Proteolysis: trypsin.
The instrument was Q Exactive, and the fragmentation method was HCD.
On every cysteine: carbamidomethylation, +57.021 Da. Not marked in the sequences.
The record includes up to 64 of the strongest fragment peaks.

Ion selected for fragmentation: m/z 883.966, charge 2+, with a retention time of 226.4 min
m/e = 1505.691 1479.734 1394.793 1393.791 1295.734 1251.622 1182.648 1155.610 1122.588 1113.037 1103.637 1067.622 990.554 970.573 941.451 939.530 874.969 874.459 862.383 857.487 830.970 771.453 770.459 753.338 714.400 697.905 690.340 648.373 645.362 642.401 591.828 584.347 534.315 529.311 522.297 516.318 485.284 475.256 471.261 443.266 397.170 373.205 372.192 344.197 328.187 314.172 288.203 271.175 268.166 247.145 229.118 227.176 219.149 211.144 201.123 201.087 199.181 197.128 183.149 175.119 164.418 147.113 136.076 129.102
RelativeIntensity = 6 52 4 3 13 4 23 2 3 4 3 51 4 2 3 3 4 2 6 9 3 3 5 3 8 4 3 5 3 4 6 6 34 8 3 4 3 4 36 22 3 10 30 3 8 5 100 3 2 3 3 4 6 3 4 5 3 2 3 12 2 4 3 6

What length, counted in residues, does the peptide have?
Length: 15 residues.

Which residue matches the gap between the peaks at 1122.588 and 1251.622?
The observed gap, 129.034, agrees with the residue mass of glutamate (E), 129.043.

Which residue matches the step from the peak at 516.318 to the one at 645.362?
The interval measures 129.044 and matches glutamate (E), residue mass 129.043.

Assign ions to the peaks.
{"175.119": "y1 +R", "288.203": "y2 +I", "516.318": "y4 +LD", "645.362": "y5 +E", "522.297": "y8^2 +RLE", "714.400": "y12^2", "397.170": "b4", "1122.588": "b10", "1251.622": "b11 +E", "1479.734": "b13 +LD", "271.175": "y2-NH3", "1155.610": "y9-NH3", "874.969": "precursor-H2O^2", "328.187": "int(VVE)"}

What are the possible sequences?
[Gln->pyro-Glu]-QVEGVVERLEELDIR
ID confidence: high, 99%
Also possible: none found

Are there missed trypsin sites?
Uncut after R8; total 1.

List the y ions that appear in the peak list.
y1, y2, y4, y5, y8 and y12.

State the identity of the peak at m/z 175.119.
That peak, m/z 175.119, is y1: the last residue (R), charge 1+.

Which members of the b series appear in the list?
b4, b10, b11 and b13.